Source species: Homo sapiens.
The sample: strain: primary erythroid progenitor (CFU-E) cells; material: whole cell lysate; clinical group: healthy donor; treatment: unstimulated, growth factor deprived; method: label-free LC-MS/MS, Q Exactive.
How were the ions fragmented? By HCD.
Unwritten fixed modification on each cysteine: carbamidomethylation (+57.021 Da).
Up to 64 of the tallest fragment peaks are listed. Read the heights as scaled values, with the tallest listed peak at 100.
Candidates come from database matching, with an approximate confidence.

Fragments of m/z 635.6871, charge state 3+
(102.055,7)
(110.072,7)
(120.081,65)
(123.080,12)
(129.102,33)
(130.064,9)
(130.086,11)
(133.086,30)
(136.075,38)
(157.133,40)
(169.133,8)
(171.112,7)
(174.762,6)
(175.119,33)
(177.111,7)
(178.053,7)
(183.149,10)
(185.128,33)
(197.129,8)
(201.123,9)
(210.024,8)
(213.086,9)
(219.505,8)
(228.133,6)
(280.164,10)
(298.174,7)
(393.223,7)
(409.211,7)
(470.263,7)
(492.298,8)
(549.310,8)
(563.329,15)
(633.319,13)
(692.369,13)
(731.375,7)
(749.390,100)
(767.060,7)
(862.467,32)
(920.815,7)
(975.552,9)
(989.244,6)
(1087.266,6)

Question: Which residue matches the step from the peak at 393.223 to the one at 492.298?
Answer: Observed 99.075, residue mass 99.068, matched to valine (V).

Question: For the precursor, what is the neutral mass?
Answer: 1904.039 Da. Working: subtract the proton mass 1.00728 from the m/z, then multiply by 3.

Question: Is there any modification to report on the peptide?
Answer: No, there is none to report.

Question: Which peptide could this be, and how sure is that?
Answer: ALEYGVPVTLIGEAVFAR
Est. probability: 0.99

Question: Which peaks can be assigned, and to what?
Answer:
* 175.119 = y1
* 393.223 = y3
* 492.298 = y4
* 563.329 = y5
* 692.369 = y6
* 749.390 = y7
* 862.467 = y8
* 975.552 = y9
* 185.128 = b2
* 633.319 = b6
* 731.375 = y7-18
* 157.133 = a2
* 169.133 = internal-VP-28
* 171.112 = internal-IG
* 197.129 = internal-VP
* 201.123 = internal-VT
* 280.164 = internal-PVT-18
* 298.174 = internal-PVT
* 102.055 = imm E
* 120.081 = imm F
* 136.075 = imm Y

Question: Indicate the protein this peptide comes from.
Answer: 6-phosphogluconate dehydrogenase, decarboxylating (PGD, P52209), residues 271 to 288.

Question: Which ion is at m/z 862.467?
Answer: m/z 862.467 is identified as y8, representing the last 8 residues (IGEAVFAR), charge 1+.

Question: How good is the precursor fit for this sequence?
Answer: A theoretical m/z of 635.6875 puts the error at -0.7 ppm.

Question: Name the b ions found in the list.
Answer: b2 and b6.